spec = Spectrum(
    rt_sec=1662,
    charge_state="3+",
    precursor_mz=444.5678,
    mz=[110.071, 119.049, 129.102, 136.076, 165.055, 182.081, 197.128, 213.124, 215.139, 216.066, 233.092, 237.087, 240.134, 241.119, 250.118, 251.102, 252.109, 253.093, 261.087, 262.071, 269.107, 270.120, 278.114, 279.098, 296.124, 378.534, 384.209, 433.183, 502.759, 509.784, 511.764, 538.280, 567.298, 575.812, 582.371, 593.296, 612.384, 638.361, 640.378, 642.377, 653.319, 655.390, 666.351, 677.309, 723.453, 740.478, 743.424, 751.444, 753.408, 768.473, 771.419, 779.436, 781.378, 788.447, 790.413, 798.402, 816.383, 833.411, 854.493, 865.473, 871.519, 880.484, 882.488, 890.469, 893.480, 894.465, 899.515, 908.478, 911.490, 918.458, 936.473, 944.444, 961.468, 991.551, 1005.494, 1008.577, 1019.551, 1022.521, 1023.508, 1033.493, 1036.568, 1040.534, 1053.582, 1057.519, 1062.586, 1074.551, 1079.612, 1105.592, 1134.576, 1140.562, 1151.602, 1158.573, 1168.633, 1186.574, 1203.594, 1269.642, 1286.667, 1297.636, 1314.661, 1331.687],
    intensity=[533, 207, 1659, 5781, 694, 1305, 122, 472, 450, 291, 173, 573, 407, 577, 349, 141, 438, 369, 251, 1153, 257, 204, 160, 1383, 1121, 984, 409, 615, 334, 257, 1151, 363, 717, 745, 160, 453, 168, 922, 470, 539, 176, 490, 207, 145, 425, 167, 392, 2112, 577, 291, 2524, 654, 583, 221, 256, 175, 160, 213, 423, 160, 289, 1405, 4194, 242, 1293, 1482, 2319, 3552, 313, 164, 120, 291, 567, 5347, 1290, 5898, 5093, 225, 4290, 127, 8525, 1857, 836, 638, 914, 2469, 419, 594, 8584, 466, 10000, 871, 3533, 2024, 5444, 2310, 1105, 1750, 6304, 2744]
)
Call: KEIQRIMHNY
Chance of being right: 99%
Alternatives: none close
Theoretical neutral mass: 1330.6816 Da; Bond coverage: 9 of 9; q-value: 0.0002; Source protein: Phosphatidylinositol 3-kinase regulatory subunit alpha (PIK3R1, P27986); Order taken from the database: none
Matched peaks: 110.071 (Imm-H), 136.076 (Imm-Y), 182.081 (y1), 240.134 (b2-H2O), 241.119 (b2-NH3), 278.114 (y2-H2O), 279.098 (y2-NH3), 296.124 (y2), 433.183 (y3), 509.784 (b8-H2O^2+), 567.298 (b9-NH3^2+), 575.812 (b9^2+), 593.296 (y9-H2O^2+), 638.361 (b5-NH3), 655.390 (b5), 666.351 (precursor^2+), 677.309 (y5), 740.478 (a6), 751.444 (b6-NH3), 768.473 (b6), 816.383 (y6-NH3), 833.411 (y6), 871.519 (a7), 882.488 (b7-NH3), 899.515 (b7), 944.444 (y7-NH3), 961.468 (y7), 1008.577 (a8), 1019.551 (b8-NH3), 1036.568 (b8), 1057.519 (y8-NH3), 1074.551 (y8), 1186.574 (y9-NH3), 1203.594 (y9), 1331.687 (precursor)

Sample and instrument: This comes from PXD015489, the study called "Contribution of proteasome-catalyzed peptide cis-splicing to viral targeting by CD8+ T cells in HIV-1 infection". The sample was taken from Homo sapiens. Experimental condition: strain: C8166; material: T cell line cells; treatment: uninfected; extract: HLA class I-bound peptides (W6/32 immunoprecipitation). Protease digestion: not performed. Source instrument: Orbitrap Fusion Lumos.